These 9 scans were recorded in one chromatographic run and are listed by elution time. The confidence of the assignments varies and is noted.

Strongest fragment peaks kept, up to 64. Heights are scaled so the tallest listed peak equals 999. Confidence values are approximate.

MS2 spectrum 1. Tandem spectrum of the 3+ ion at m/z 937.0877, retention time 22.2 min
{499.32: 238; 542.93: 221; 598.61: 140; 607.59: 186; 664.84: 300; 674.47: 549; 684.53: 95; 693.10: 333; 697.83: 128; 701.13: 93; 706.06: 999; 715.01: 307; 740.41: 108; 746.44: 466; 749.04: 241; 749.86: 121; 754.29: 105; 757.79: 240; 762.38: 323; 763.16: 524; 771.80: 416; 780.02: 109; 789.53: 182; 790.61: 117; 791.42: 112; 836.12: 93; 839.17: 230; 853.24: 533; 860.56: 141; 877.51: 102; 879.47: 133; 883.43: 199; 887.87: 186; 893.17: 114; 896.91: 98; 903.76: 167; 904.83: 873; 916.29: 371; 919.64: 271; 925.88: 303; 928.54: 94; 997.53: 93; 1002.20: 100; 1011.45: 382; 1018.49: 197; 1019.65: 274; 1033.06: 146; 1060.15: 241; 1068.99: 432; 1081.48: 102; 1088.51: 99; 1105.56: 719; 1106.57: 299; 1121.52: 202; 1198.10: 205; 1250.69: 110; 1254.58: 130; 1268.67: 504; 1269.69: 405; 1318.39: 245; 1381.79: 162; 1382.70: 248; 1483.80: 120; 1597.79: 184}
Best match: (tmt)-NASEDNHSENTLYSNDN(deam)GSNLQR, probability 90%
Bond coverage: 12 of 22; Species: Homo sapiens
Peak annotations: 674.47 -> y6, 789.53 -> y7, 1018.49 -> y9, 1105.56 -> y10, 1268.67 -> y11, 1381.79 -> y12, 746.44 -> b5, 860.56 -> b6, 997.53 -> b7, 499.32 -> b7++, 542.93 -> b8++, 607.59 -> b9++, 715.01 -> b11++, 771.80 -> b12++, 853.24 -> b13++, 1318.39 -> b22++, 706.06 -> b11-H2O++, 1002.20 -> b16-H2O++, 790.61 -> y7 isotope, 1106.57 -> y10 isotope, 1269.69 -> y11 isotope

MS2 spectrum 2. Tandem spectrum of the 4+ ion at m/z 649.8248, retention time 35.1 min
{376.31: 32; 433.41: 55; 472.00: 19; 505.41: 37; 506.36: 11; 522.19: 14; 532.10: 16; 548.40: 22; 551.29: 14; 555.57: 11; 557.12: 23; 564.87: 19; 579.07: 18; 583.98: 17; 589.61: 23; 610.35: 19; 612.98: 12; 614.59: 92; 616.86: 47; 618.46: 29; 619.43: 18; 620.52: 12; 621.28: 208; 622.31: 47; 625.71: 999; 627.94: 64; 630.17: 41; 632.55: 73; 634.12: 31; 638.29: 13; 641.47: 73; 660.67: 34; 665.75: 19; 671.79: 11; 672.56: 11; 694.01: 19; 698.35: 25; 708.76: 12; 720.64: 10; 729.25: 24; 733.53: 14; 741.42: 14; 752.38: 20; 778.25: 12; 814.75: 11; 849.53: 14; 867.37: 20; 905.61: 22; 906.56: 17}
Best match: (tmt)-EK(tmt)PETS(ph)TENHGDDLEK(tmt), probability 75%; else (tmt)-EK(tmt)PET(ph)STENHGDDLEK(tmt), probability 15%; else (tmt)-EK(tmt)PETST(ph)ENHGDDLEK(tmt), probability 5%
Localization is not certain.
Species: Homo sapiens
Peak annotations (top candidate): 376.31 -> y1, 505.41 -> y2, 618.46 -> y3, 905.61 -> y6, 557.12 -> b6-H3PO4++, 729.25 -> b9-H3PO4++, 625.71 -> parent-H3PO4++++, 506.36 -> y2 isotope

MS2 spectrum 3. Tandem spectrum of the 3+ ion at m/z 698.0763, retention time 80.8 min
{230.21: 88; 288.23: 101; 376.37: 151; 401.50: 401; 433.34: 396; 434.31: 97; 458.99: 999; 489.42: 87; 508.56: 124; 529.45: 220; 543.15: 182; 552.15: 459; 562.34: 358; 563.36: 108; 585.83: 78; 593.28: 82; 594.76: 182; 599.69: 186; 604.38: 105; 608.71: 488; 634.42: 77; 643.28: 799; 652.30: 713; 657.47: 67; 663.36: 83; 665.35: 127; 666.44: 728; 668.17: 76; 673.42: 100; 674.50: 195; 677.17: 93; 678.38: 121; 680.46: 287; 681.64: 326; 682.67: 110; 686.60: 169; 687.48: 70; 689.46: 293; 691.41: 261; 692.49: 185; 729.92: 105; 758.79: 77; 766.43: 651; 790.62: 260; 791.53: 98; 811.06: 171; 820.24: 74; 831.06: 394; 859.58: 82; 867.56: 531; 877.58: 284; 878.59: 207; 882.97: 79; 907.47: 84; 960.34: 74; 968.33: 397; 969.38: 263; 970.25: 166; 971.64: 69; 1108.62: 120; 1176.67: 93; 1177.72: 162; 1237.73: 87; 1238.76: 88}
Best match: (tmt)-VK(tmt)DDVSISVEEGK(tmt), probability 99%
Bond coverage: 12 of 12; Species: Homo sapiens
Peak annotations: 376.37 -> y1, 433.34 -> y2, 562.34 -> y3, 691.41 -> y4, 790.62 -> y5, 877.58 -> y6, 1176.67 -> y9, 882.97 -> y12++, 686.60 -> b2, 401.50 -> b3++, 458.99 -> b4++, 508.56 -> b5++, 552.15 -> b6++, 608.71 -> b7++, 652.30 -> b8++, 766.43 -> b10++, 673.42 -> y4-H2O, 434.31 -> y2 isotope, 563.36 -> y3 isotope, 687.48 -> b2 isotope, 791.53 -> y5 isotope

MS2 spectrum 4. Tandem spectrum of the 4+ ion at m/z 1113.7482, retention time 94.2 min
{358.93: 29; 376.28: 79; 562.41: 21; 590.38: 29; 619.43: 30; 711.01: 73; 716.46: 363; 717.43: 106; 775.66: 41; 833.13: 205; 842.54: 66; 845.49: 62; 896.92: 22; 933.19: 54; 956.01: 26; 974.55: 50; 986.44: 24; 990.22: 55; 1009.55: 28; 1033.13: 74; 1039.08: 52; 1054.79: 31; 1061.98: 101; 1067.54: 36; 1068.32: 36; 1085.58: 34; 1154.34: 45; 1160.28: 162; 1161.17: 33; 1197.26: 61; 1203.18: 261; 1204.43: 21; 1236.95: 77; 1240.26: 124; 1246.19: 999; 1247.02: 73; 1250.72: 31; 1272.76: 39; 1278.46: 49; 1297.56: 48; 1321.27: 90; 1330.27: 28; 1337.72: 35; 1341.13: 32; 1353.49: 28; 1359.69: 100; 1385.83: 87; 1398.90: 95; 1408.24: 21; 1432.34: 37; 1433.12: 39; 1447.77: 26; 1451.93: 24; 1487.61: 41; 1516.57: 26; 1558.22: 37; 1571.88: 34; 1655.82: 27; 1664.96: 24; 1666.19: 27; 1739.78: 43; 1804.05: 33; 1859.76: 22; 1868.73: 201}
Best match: (tmt)-LLRDDEAHLQEDQGEEEC(cam)FHDC(cam)SASFEEEPGADK(tmt) picked at isotope +1, probability 75%; else (tmt)-LLRDDEAHLQEDQ(deam)GEEEC(cam)FHDC(cam)SASFEEEPGADK(tmt), probability 10%
A deamidated peptide is hard to tell from a heavier isotope of the unmodified one.
Species: Homo sapiens
Peak annotations (top candidate): 376.28 -> y1, 562.41 -> y3, 619.43 -> y4, 716.46 -> y5, 358.93 -> y5++, 845.49 -> y6, 974.55 -> y7, 1250.72 -> y9, 1337.72 -> y10, 1655.82 -> y13, 1236.95 -> y19++, 1330.27 -> y21++, 842.54 -> b5, 590.38 -> b8++, 711.01 -> b10++, 1664.96 -> b12, 833.13 -> b12++, 990.22 -> b15++, 1272.76 -> b19++, 1341.13 -> b20++, 1398.90 -> b21++, 1160.28 -> b27+++, 1804.05 -> b28++, 1203.18 -> b28+++, 1868.73 -> b29++, 1246.19 -> b29+++, 1359.69 -> b33+++, 1085.58 -> y8-H2O, 1385.83 -> y22-NH3++, 1061.98 -> b25-H2O+++, 1240.26 -> b29-H2O+++ or b29-NH3+++, 1321.27 -> y21-H2O++ or b32+++, 717.43 -> y5 isotope

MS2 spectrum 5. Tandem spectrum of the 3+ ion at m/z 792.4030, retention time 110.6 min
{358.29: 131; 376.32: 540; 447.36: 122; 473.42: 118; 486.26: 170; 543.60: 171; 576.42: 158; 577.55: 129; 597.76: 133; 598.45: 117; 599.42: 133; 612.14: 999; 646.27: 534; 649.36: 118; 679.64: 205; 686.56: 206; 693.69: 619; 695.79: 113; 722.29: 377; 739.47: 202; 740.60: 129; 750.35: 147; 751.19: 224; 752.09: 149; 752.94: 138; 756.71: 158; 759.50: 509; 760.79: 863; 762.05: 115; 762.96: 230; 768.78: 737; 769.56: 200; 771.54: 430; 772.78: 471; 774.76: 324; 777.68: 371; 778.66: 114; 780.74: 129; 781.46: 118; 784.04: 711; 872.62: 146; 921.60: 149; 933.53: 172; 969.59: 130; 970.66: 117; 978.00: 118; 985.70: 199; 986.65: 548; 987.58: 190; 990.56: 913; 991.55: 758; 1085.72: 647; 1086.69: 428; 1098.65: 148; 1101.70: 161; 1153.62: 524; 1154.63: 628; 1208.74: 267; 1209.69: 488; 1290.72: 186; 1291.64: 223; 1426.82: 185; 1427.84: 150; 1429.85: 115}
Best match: (tmt)-DALTQ(deam)INVHYGGVQNLC(cam)SR, probability 70%; else (tmt)-DALTQIN(deam)VHYGGVQNLC(cam)SR, probability 25%
Localization is not certain.
Species: Homo sapiens
Peak annotations (top candidate): 649.36 -> y5, 933.53 -> y8, 990.56 -> y9, 1153.62 -> y10, 1290.72 -> y11, 646.27 -> y11++, 695.79 -> y12++, 759.50 -> b5, 872.62 -> b6, 986.65 -> b7, 1085.72 -> b8, 612.14 -> b9++, 693.69 -> b10++, 722.29 -> b11++, 750.35 -> b12++, 978.00 -> b16++, 686.56 -> y12-H2O++, 969.59 -> b7-NH3, 987.58 -> b7 isotope, 1086.69 -> b8 isotope

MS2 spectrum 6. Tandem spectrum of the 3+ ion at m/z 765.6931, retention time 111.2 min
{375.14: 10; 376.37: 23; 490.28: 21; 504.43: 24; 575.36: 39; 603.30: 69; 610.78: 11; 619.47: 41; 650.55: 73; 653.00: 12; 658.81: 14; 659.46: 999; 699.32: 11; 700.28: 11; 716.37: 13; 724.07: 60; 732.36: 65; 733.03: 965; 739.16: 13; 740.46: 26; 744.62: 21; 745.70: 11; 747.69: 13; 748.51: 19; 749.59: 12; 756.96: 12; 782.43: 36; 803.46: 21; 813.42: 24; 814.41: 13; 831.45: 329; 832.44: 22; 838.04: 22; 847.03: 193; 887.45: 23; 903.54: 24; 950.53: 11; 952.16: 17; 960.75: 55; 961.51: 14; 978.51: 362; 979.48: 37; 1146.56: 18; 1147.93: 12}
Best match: DC(cam)VDIEVFPAGENTEDQK(tmt), probability 99%
Bond coverage: 9 of 17; Species: Homo sapiens
Peak annotations: 376.37 -> y1, 504.43 -> y2, 619.47 -> y3, 659.46 -> y10++, 733.03 -> y11++, 782.43 -> y12++, 847.03 -> y13++, 903.54 -> y14++, 490.28 -> b4, 603.30 -> b5, 732.36 -> b6, 831.45 -> b7, 978.51 -> b8, 1146.56 -> b10, 650.55 -> y10-H2O++, 838.04 -> y13-H2O++, 813.42 -> b7-H2O, 887.45 -> b16-H2O++, 803.46 -> a7, 814.41 -> b7-H2O isotope, 832.44 -> b7 isotope, 979.48 -> b8 isotope

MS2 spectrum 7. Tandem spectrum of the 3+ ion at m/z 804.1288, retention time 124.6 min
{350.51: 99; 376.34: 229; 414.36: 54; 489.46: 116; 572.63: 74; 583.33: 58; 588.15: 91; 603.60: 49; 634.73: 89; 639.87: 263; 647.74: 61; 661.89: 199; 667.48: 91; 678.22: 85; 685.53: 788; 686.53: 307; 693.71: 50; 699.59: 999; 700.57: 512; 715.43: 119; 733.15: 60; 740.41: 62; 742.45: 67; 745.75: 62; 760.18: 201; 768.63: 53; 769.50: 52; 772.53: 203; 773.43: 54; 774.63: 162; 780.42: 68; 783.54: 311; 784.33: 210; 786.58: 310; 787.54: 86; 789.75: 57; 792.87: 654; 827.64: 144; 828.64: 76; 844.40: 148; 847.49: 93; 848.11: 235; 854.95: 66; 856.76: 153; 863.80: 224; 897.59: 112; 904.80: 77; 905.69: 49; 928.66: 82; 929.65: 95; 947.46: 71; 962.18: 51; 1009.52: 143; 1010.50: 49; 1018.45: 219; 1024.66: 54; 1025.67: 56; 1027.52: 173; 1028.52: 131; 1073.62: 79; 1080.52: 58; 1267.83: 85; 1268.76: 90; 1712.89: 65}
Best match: (tmt)-IQTLPN(deam)QNQSQTQPLLK(tmt), probability 65%; else (tmt)-IQTLPNQN(deam)QSQTQPLLK(tmt), probability 15%; else (tmt)-IQTLPNQNQ(deam)SQTQPLLK(tmt), probability 5%; else (tmt)-IQTLPNQ(deam)NQSQTQPLLK(tmt), probability 5%
Localization is not certain.
Species: Homo sapiens
Peak annotations (top candidate): 376.34 -> y1, 489.46 -> y2, 699.59 -> y4, 350.51 -> y4++, 827.64 -> y5, 414.36 -> y5++, 928.66 -> y6, 693.71 -> y10++, 863.80 -> y13++, 685.53 -> b4, 897.59 -> b6, 1025.67 -> b7, 1267.83 -> b9, 634.73 -> b9++, 678.22 -> b10++, 792.87 -> b12++, 856.76 -> b13++, 1018.45 -> b16++, 667.48 -> b4-H2O, 733.15 -> b11-H2O++, 783.54 -> b12-H2O++, 847.49 -> b13-H2O++, 686.53 -> b4 isotope, 700.57 -> y4 isotope, 828.64 -> y5 isotope

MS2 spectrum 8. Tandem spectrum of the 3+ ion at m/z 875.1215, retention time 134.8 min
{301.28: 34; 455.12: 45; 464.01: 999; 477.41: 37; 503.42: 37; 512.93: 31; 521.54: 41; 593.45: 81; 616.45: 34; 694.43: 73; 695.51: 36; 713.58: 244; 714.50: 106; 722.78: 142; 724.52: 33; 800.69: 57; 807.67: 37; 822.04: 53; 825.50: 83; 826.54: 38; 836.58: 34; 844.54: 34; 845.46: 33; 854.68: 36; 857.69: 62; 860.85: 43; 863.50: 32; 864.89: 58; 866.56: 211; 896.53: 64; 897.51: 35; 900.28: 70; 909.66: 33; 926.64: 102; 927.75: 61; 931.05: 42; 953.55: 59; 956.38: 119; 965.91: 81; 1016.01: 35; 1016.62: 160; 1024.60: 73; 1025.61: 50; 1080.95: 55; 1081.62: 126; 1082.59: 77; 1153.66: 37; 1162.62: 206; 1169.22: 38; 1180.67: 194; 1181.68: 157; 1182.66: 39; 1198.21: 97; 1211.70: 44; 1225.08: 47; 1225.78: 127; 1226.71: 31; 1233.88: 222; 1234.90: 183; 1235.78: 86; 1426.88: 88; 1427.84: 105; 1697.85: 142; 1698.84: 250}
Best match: (tmt)-AYETMAGAGVPFSAN(deam)GRPLASGIR, probability 98%
Bond coverage: 14 of 23; Species: Homo sapiens
Peak annotations: 503.42 -> y5, 616.45 -> y6, 926.64 -> y9, 464.01 -> y9++, 521.54 -> y10++, 722.78 -> y14++, 800.69 -> y16++, 900.28 -> y19++, 965.91 -> y20++, 1016.01 -> y21++, 301.28 -> b1, 593.45 -> b3, 694.43 -> b4, 825.50 -> b5, 896.53 -> b6, 953.55 -> b7, 1081.62 -> b9, 1180.67 -> b10, 1697.85 -> b15, 956.38 -> b17++, 909.66 -> y9-NH3, 1426.88 -> y14-NH3, 826.54 -> b5 isotope, 897.51 -> b6 isotope, 927.75 -> y9 isotope, 1082.59 -> b9 isotope, 1181.68 -> b10 isotope

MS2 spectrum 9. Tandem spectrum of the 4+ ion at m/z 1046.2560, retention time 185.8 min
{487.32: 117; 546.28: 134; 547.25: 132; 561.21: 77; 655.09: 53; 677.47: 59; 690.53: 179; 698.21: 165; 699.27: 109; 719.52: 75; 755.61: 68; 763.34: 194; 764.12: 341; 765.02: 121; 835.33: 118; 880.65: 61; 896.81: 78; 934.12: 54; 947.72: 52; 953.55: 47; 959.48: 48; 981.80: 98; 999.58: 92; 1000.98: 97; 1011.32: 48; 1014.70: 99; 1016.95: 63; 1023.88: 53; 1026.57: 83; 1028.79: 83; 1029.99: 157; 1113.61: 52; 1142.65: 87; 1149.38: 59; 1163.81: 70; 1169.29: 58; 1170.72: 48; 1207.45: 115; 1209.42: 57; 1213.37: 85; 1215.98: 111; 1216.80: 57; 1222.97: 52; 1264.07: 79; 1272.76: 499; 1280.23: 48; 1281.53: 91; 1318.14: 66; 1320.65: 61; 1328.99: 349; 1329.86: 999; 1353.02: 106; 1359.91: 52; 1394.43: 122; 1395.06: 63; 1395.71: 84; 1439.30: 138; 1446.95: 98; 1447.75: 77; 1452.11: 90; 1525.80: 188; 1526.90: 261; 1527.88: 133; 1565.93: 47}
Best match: (tmt)-VSAPPGTNAQQNMPPQMMGGPIQASAEVAQQGTMWQGR picked at isotope +1, probability 20%; else (tmt)-MSIVLPAININENVINGQDYEVMMQ(-nh3)IDC(cam)QVM(ox)DTR, probability 15%; else (tmt)-MSIVLPAININENVINGQDYEVMMQIDC(cam)Q(-nh3)VM(ox)DTR, probability 10%
Peak annotations (top candidate): 546.28 -> y4, 677.47 -> y5, 835.33 -> y7, 1280.23 -> y24++, 1328.99 -> y25++, 1394.43 -> y26++, 487.32 -> b3, 953.55 -> b8, 1525.80 -> b13, 763.34 -> b13++, 1281.53 -> b23++, 1272.76 -> b23-H2O++

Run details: The sample derives from Homo sapiens. Urea lysis, reduction/alkylation, methanol/chloroform precipitation, LysC/trypsin digestion, TMT 11-plex labelling, high-pH reversed-phase fractionation into 24 pooled fractions; nanoLC 190 min gradient on Orbitrap Fusion Lumos. Experimental condition: run type: fraction series; strain: Jurkat; material: cells; health: T-cell acute lymphoblastic leukemia cell line; time: 4 hours; tmt channels: vehicle (DMSO) x3, ALV1 1 µM, ALV2 1 µM; fraction: 21. The protein sample was treated with trypsin for digestion. Spectra were acquired by CID fragmentation; the instrument was Orbitrap Fusion Lumos. Fragment m/z values are accurate only to about 0.5.